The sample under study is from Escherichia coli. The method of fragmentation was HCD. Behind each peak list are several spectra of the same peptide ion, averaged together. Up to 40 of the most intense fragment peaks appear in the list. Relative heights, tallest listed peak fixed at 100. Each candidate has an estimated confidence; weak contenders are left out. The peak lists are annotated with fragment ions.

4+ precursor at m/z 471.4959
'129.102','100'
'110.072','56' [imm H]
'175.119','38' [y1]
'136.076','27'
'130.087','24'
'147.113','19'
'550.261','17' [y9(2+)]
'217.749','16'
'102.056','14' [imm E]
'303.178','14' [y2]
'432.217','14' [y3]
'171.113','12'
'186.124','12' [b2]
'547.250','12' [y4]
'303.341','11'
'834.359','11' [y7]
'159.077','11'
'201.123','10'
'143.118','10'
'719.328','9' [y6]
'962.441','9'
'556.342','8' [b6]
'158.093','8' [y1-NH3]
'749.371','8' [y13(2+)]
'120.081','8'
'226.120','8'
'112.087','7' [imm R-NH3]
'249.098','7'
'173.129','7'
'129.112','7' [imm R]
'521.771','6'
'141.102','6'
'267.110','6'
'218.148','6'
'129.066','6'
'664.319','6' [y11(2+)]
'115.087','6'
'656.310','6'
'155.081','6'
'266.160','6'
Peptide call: GKVTGIVEHKDATDEQR 99%
Modifications: none; Formula: C78H131N25O29; Calculated monoisotopic mass: 1881.9545 Da; Bonds covered: 10 of 16